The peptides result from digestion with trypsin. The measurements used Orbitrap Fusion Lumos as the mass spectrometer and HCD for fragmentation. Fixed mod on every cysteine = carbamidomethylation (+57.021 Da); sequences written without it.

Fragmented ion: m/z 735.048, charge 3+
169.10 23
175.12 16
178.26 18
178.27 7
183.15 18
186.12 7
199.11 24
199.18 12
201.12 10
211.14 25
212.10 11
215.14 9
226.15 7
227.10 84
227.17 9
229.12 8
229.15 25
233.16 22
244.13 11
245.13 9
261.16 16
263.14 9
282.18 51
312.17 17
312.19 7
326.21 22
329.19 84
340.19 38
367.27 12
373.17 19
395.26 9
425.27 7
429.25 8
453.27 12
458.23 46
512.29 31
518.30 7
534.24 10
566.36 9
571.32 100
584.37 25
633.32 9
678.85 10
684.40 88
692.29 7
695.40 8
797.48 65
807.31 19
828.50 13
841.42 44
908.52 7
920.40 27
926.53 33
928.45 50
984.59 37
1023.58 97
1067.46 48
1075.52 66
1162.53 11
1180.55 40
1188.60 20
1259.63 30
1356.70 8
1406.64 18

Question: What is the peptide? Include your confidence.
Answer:
#1 FLKEDFGDDLPEIILEPGR, 99%

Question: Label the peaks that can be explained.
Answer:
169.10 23 ?
175.12 16 y1
178.26 18 ?
178.27 7 ?
183.15 18 internal LP-CO
186.12 7 b3-H2O^2
199.11 24 internal PE-CO
199.18 12 internal II-CO
201.12 10 internal DL-CO
211.14 25 internal LP
212.10 11 ?
215.14 9 ?
226.15 7 ?
227.10 84 internal PE
227.17 9 internal II
229.12 8 internal DL
229.15 25 ?
233.16 22 a2
244.13 11 ?
245.13 9 ?
261.16 16 b2
263.14 9 ?
282.18 51 ?
312.17 17 y3-NH3
312.19 7 ?
326.21 22 ?
329.19 84 y3
340.19 38 internal LPE
367.27 12 ?
373.17 19 internal KED
395.26 9 ?
425.27 7 ?
429.25 8 ?
453.27 12 internal LPEI
458.23 46 y4
512.29 31 y9^2
518.30 7 b4
534.24 10 b9^2
566.36 9 ?
571.32 100 y5
584.37 25 ?
633.32 9 b5
678.85 10 ?
684.40 88 y6
692.29 7 ?
695.40 8 internal PEIILE
797.48 65 y7
807.31 19 ?
828.50 13 ?
841.42 44 ?
908.52 7 y8-H2O
920.40 27 ?
926.53 33 y8
928.45 50 ?
984.59 37 ?
1023.58 97 y9
1067.46 48 b9
1075.52 66 ?
1162.53 11 b10-H2O
1180.55 40 b10
1188.60 20 ?
1259.63 30 ?
1356.70 8 ?
1406.64 18 b12

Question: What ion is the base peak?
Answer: The peak at m/z 571.32 comes from y5, that is, the last 5 residues (LEPGR), charge 1+.

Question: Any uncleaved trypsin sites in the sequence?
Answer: Missed cleavage count: 1; located after K3.

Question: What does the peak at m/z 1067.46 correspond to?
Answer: m/z 1067.46 = b9; the first 9 residues (FLKEDFGDD), charge 1+.